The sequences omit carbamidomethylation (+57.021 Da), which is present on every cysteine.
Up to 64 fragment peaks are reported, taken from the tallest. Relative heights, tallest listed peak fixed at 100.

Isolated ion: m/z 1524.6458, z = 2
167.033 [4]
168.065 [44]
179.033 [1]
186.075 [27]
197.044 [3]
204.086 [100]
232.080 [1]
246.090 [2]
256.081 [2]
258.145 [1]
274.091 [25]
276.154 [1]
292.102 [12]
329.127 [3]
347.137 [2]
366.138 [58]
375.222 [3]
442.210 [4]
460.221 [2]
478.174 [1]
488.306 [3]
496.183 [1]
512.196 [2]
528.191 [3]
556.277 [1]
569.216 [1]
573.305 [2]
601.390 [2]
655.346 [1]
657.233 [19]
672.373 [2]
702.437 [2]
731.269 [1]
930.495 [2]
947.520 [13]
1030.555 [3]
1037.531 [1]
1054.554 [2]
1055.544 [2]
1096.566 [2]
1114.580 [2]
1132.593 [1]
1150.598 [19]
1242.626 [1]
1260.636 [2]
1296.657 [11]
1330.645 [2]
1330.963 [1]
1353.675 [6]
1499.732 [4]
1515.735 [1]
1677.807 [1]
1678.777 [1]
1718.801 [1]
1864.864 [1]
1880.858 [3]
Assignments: 168.065 = HexNAc-2H2O, 186.075 = HexNAc-H2O, 204.086 = HexNAc, 246.090 = b2+, 258.145 = y2-H2O+, 274.091 = NeuAc-H2O, 276.154 = y2+, 292.102 = NeuAc, 329.127 = b3-H2O+, 347.137 = b3+, 366.138 = HexHexNAc, 375.222 = y3+, 442.210 = b4-H2O+, 460.221 = b4+, 488.306 = y4+, 512.196 = HexHexNAcFuc, 528.191 = Hex2HexNAc, 556.277 = b5-NH3+, 573.305 = b5+, 601.390 = y5+, 655.346 = b6-NH3+, 657.233 = HexHexNAcNeuAc, 672.373 = b6+, 702.437 = y6+, 947.520 = Y0+, 1150.598 = Y1+, 1296.657 = Y1+Fuc+, 1353.675 = Y2+, 1499.732 = Y2+Fuc+, 1515.735 = Y3+
Sequences that fit: {"N(+2100.76)MTLLVEK": "90%"}
Calculated mass: 3047.2772 Da
Precursor mass error: -0.1 ppm
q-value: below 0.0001
Order not shown by the fragments: N1-M2, E7-K8

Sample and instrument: The digestion used trypsin. The experiment used HCD for fragmentation.